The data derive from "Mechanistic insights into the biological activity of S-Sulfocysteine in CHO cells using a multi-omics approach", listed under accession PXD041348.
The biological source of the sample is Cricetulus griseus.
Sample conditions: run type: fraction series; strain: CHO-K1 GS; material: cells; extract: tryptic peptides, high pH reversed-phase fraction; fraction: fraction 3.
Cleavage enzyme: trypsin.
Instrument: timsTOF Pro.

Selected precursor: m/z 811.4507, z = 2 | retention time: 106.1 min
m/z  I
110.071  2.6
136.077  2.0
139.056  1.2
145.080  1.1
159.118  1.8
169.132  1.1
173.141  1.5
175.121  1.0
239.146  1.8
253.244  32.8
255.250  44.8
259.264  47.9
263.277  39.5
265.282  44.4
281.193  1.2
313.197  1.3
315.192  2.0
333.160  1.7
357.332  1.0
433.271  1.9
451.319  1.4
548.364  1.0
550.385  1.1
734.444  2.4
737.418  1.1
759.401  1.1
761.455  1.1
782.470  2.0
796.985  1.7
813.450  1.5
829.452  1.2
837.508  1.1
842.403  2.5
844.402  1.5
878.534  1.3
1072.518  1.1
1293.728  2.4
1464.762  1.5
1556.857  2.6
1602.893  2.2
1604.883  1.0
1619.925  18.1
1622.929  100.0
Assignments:
451.319  y1 +K[+304.2071]
550.385  y2 +V
433.271  b1 +[+304.2071]-Q
842.403  b4 +MYD
1072.518  b6 +MV
136.077  immonium Y
Matches: {"[+304.2071]-QMYDMVVK[+304.2071]": 0.90}
PTMs: a TMTpro tag on the N-terminus and a TMTpro tag on K8
Formula: C60[13C]14H122N12[15N]4O19S2
Monoisotopic mass: 1620.8865 Da
Error: +0.2 ppm
Bond coverage: 4 of 7
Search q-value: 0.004